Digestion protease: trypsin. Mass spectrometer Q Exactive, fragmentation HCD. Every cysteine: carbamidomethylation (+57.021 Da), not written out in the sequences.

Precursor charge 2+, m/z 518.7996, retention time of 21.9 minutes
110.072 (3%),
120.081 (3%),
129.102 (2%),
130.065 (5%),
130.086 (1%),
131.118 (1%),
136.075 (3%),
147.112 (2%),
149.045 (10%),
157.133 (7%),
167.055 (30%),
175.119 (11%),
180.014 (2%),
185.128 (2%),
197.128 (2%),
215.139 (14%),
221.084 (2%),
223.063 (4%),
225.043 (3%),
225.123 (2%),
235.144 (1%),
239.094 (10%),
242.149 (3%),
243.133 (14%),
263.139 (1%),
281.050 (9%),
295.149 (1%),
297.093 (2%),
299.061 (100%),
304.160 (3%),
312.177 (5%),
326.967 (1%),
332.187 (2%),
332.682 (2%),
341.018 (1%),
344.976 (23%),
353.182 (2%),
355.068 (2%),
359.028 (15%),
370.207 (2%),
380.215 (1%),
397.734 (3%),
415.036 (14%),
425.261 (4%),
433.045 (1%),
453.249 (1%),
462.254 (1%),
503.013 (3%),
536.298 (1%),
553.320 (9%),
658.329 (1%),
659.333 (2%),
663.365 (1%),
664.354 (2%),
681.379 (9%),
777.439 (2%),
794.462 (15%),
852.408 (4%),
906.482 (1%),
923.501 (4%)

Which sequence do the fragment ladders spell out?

Since the precursor at m/z 518.7996 has charge 2+, its neutral mass is 1035.585 Da.

Here is the y series, read from the C-terminus and starting from water plus a proton (19.018):
y1 175.119: +156.101 = R
y2 312.177: +137.058 = H
y3 425.261: +113.084 = L/I
y4 553.320: +128.059 = Q
y5 681.379: +128.059 = Q
y6 794.462: +113.083 = L/I
y7 923.501: +129.039 = E
Whole peptide (MH+) minus the last y ion: 113.09 = L/I

The match is the peptide LELQQLHR. Its calculated mass is 1035.583 Da. The ladders do not distinguish L from I.

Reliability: 99%
Ions assigned: immonium H at 110.07 | y1 at 175.12 | a2 at 215.14 | b2-H2O at 225.12 | b2 at 243.13 | y2-NH3 at 295.15 | y2 at 312.18 | y5-NH3++ at 332.68 | internal LQQ at 370.21 | y6++ at 397.73 | y3 at 425.26 | y7-H2O++ at 453.25 | y7++ at 462.25 | y4-NH3 at 536.30 | y4 at 553.32 | y5-NH3 at 664.35 | y5 at 681.38 | y6-NH3 at 777.44 | y6 at 794.46 | y7-NH3 at 906.48 | y7 at 923.50